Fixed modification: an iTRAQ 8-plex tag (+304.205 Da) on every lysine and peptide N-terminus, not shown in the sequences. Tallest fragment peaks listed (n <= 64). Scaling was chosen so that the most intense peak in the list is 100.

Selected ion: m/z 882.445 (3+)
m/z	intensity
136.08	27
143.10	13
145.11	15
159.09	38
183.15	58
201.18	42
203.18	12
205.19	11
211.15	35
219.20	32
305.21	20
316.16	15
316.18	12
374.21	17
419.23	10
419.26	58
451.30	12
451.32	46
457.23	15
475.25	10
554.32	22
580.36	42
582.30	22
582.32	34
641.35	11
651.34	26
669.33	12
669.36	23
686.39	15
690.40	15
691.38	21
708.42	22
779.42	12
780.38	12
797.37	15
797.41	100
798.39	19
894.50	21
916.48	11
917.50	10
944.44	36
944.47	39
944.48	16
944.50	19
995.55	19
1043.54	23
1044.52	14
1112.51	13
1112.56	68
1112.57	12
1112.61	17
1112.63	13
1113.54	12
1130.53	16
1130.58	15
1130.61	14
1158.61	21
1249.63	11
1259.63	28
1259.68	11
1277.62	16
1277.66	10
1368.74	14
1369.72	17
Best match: NYSQFVSFPIYTWQEK
How sure: confident
Modifications: only the fixed ones | Elemental formula: C112[13C]14H181N27[15N]2O33 | Calculated monoisotopic mass: 2644.3787 Da | Bond coverage: 14 of 15 | Neutral mass: 2644.313 Da
Peaks accounted for: 136.08 [immonium Y] | 159.09 [immonium W] | 211.15 [int. PI] | 374.21 [int. PIY] | 419.26 [b1] | 451.32 [y1] | 475.25 [int. PIYT] | 554.32 [a2] | 580.36 [y2] | 582.32 [b2] | 651.34 [b3-H2O] | 669.36 [b3] | 690.40 [y3-H2O] | 708.42 [y3] | 780.38 [b4-NH3] | 797.41 [b4] | 894.50 [y4] | 916.48 [y12-NH3 2+] | 944.48 [b5] | 995.55 [y5] | 1043.54 [b6] | 1112.57 [b7-H2O] | 1113.54 [b7-NH3] | 1130.58 [b7] | 1158.61 [y6] | 1259.63 [b8-H2O] | 1277.66 [b8] | 1368.74 [y8]

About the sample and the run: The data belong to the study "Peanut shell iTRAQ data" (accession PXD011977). The sample under study is from Arachis hypogaea. Conditions of this sample: run type: fraction series; material: shell; extract: high-pH reversed-phase peptide fraction; itraq channels: mixed treatment conditions. Proteolytic enzyme: trypsin. The instrument in this experiment was TripleTOF 5600.